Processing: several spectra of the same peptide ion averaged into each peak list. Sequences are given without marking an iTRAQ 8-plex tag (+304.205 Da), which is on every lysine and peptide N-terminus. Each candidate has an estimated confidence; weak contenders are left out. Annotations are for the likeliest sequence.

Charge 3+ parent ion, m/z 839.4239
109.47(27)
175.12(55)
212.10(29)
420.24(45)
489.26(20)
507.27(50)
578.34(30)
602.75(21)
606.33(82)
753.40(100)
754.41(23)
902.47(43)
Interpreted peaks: 175.12 = y1, 902.47 = y8, 420.24 = b1, 507.27 = b2, 606.33 = b3, 753.40 = b4, 489.26 = b2-H2O, 578.34 = a3, 212.10 = internal-PN, 754.41 = b4+i
Top hit: DSVFPNSDSFLTGQTNVVER
Certainty: fairly confident, 90%
PTMs: only the fixed ones
Matched intensity: 91%
Protein's organism: Arabidopsis thaliana

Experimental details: The sample was sourced from Arabidopsis thaliana. Fragmentation mode: HCD.